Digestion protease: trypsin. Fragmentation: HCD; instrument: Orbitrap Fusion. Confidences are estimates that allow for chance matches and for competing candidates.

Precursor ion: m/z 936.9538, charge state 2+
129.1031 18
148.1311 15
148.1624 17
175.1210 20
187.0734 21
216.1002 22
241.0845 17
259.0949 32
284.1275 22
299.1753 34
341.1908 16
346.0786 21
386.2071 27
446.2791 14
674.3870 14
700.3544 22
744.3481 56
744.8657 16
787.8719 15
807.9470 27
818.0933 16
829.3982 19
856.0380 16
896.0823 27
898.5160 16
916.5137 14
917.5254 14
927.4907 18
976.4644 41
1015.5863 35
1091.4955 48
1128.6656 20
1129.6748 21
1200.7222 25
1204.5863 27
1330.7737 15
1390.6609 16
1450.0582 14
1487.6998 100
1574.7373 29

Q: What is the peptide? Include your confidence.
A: VAQSPGEIDFETFYNR (secure, 99%)

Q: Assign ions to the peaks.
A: {"y1": 175.1210, "GE internal": 187.0734, "QS internal": 216.1002, "PGE internal": 284.1275, "b3": 299.1753, "b4": 386.2071, "y5": 700.3544, "y12^2": 744.3481, "y13^2": 787.8719, "y6": 829.3982, "y7": 976.4644, "y8": 1091.4955, "y9": 1204.5863, "y11": 1390.6609, "y12": 1487.6998, "y13": 1574.7373}

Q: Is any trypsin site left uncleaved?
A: None.